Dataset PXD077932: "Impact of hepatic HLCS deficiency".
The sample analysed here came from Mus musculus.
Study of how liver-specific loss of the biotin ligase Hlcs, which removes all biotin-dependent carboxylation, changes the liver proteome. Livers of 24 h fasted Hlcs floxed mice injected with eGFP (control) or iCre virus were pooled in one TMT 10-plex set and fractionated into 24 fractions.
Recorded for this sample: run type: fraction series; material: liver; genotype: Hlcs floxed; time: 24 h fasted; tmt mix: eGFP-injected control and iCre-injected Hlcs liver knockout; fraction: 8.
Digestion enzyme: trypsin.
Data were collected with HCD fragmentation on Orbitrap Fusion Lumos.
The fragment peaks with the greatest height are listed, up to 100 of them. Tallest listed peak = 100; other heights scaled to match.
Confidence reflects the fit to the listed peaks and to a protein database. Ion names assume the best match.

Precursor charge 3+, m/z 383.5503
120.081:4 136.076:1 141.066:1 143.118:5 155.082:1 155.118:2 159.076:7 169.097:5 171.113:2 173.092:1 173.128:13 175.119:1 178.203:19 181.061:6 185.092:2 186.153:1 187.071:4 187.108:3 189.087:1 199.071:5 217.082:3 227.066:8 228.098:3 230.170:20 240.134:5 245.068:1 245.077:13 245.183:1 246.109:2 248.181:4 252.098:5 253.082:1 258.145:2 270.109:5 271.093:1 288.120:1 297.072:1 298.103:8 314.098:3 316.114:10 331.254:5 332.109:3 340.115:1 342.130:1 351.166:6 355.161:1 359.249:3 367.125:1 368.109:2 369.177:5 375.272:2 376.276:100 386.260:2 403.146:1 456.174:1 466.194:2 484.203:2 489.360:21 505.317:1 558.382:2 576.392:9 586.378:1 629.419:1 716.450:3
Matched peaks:
376.276 → y1
489.360 → y2
245.183 → y2²⁺
576.392 → y3
245.077 → b2
316.114 → b3
359.249 → y1-NH3
558.382 → y3-H2O
629.419 → y4-H2O
716.450 → y5-H2O
227.066 → b2-H2O
298.103 → b3-H2O
484.203 → b5-H2O
217.082 → a2
288.120 → a3
141.066 → internal-SA-H2O
143.118 → internal-AV-CO
159.076 → internal-SA
169.097 → internal-VS-H2O
171.113 → internal-AV
187.071 → internal-DA
187.108 → internal-VS
228.098 → internal-SAS-H2O
240.134 → internal-AVS-H2O
246.109 → internal-SAS
258.145 → internal-AVS
230.170 → tag ion
Proposed sequence: EDAVSASLK(tmt)
Certainty: 98%
Error: +0.3 ppm | Bonds covered: 5 of 8 | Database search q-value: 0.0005 | Organism: Mus musculus | Precursor neutral mass: 1147.629 Da | Residues the ladder does not order: E1-D2, V4-A6